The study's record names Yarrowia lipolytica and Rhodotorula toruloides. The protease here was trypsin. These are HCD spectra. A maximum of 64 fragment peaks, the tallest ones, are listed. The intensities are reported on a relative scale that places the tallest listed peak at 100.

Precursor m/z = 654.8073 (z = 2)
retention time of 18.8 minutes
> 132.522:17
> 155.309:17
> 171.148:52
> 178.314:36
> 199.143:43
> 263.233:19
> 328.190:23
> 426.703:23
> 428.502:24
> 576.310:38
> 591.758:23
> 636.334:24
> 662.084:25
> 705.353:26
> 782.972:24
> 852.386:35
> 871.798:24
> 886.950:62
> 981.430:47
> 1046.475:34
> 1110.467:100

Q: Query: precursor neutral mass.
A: With 1.00728 as the proton mass, (m/z − 1.00728) × 2 = 1307.600 Da.

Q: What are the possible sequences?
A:
- VVEEM[Oxidation]ESSVQR	very strong, 99%

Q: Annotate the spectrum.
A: 576.310 -> y5, 705.353 -> y6, 852.386 -> y7, 426.703 -> y7 2+, 981.430 -> y8, 1110.467 -> y9, 199.143 -> b2, 328.190 -> b3, 1046.475 -> y9-CH4SO, 171.148 -> a2

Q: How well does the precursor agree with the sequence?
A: Expected m/z 654.8086; deviation -2.0 ppm.

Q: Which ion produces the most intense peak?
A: m/z 1110.467 is due to y9, that is, the last 9 residues (EEMESSVQR), charge 1+.

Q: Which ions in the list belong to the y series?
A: y5, y6, y7, y8 and y9.